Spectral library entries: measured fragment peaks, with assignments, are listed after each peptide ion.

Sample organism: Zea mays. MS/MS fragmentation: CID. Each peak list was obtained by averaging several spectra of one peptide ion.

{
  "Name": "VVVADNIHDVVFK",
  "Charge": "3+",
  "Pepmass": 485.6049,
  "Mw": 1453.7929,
  "mass": [294.175, 301.109, 352.156, 393.242, 400.177, 451.223, 492.308, 513.259, 543.775, 551.248, 579.292, 595.237, 598.288, 607.337, 620.313, 628.827, 640.376, 641.378, 642.380, 650.316, 666.274, 678.355, 694.306, 726.384, 737.356, 744.394, 748.317, 754.376, 766.346, 793.372, 836.414, 847.387, 857.477, 865.412, 964.480, 971.519, 1086.544, 1110.546, 1157.579],
  "rel_int": [33, 12, 13, 17, 17, 25, 18, 11, 29, 12, 83, 21, 15, 37, 17, 76, 18, 24, 25, 12, 30, 28, 21, 9, 16, 100, 12, 13, 26, 23, 14, 10, 25, 32, 21, 19, 27, 9, 25],
  "annotation": ["y2", "internal-ADN", "internal-HDV", "y3", "internal-VADN", "internal-HDVV", "y4", "", "y9++", "", "y10++", "", "", "y5", "y11-NH3++", "y11++", "", "", "", "", "", "y12++", "", "y6-H2O", "", "y6", "", "", "", "", "", "", "y7", "", "", "y8", "y9", "", "y10"]
}
Confidence: confident, 99%

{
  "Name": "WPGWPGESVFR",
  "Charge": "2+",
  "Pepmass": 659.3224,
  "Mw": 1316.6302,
  "mass": [324.128, 396.201, 482.212, 499.237, 508.281, 510.205, 527.232, 566.273, 650.802, 694.342, 791.393, 977.473, 1034.493, 1131.543],
  "rel_int": [7, 5, 11, 12, 6, 5, 14, 29, 11, 11, 100, 10, 19, 11],
  "annotation": ["", "y7++", "", "a4", "y4", "", "b4", "y10++", "prec-NH3++", "y6", "y7", "y8", "y9", "y10"]
}
Confidence: confident, 99%

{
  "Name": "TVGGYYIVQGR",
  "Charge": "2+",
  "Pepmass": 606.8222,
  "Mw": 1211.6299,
  "mass": [232.130, 236.118, 278.102, 312.222, 315.155, 360.194, 361.147, 375.219, 413.176, 432.213, 442.179, 450.225, 459.261, 478.233, 528.784, 554.256, 561.763, 562.225, 572.343, 575.794, 597.307, 599.282, 617.275, 623.264, 624.276, 627.282, 647.330, 677.357, 718.388, 735.405, 738.415, 741.312, 749.818, 753.383, 754.360, 776.366, 803.341, 823.349, 823.853, 830.361, 848.473, 898.468, 900.419, 902.411, 918.400, 937.390, 943.434, 955.489, 977.510, 1012.506, 1074.559, 1111.573],
  "rel_int": [2, 4, 2, 3, 2, 5, 3, 4, 3, 5, 1, 6, 24, 3, 30, 4, 5, 1, 26, 4, 10, 2, 3, 3, 3, 4, 1, 3, 2, 40, 4, 6, 14, 3, 2, 9, 3, 2, 8, 4, 4, 12, 5, 4, 7, 6, 6, 13, 8, 100, 4, 3],
  "annotation": ["", "", "", "", "", "y3", "", "", "", "", "", "", "y4", "", "", "", "", "", "y5", "", "", "", "", "", "", "", "", "", "", "y6", "", "", "", "", "b7", "", "", "", "", "", "", "y7", "", "", "", "", "", "y8", "", "y9", "", "y10"]
}
Confidence: confident, 99%

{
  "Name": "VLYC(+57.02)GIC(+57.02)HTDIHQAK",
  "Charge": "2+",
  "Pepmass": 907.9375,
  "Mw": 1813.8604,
  "mass": [483.260, 593.262, 596.343, 678.358, 711.367, 720.318, 720.821, 799.354, 801.847, 812.411, 834.877, 858.890, 899.421, 899.910, 949.470, 1109.506, 1219.516, 1333.589],
  "rel_int": [48, 32, 63, 29, 22, 29, 40, 76, 100, 34, 66, 32, 48, 51, 34, 37, 28, 15],
  "annotation": ["y4", "b5", "y5", "", "y6", "y12++", "y12++ isotope", "b13++", "y13++", "y7", "b14++", "", "", "", "y8", "y9", "b10", ""]
}
Confidence: confident, 99%